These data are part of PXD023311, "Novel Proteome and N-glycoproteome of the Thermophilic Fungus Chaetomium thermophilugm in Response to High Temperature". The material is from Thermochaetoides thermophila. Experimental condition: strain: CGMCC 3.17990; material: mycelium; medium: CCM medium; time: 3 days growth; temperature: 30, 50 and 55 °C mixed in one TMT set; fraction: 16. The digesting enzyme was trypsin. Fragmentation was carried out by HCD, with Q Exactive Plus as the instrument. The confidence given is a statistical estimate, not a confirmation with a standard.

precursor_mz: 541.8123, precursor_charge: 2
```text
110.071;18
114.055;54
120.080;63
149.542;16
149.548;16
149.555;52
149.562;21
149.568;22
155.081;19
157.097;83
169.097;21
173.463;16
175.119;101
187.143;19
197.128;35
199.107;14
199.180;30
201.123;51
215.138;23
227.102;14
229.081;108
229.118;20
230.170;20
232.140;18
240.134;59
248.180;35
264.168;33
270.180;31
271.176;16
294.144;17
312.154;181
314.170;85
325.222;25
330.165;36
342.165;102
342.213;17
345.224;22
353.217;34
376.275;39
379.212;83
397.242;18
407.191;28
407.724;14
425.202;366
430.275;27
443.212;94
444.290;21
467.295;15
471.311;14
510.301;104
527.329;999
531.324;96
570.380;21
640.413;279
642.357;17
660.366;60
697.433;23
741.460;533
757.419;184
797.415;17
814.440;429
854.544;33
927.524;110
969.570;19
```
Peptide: (+42.01)-ADLTIPAALR - confident, 99%
Modified residues: acetylation on the N-terminus
Monoisotopic mass: 1081.6132 Da
Matched intensity: 66%
Backbone bonds with an ion: 7 of 9
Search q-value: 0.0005
Source protein: Uncharacterized protein (CTHT_0055590, G0SC19)
Position in protein: 2-11
Protein's organism: Chaetomium thermophilum
Observed mass: 1081.610 Da
Peaks accounted for: y1 175.119 | y4 430.275 | y5 527.329 | y5++ 264.168 | y6 640.413 | y7 741.460 | y8 854.544 | y9 969.570 | b1 114.055 | b2 229.081 | b3 342.165 | b4 443.212 | y2-NH3 271.176 | y3-NH3 342.213 | y5-NH3 510.301 | b4-H2O 425.202 | a3 314.170 | int(PA) 169.097 | int(LT-CO) 187.143 | int(LT-H2O) 197.128 | int(DL-CO) 201.123 | int(LT) 215.138 | int(DL) 229.118 | int(PAA) 240.134 | int(DLT-H2O) 312.154 | int(DLT) 330.165 | int(IPAA) 353.217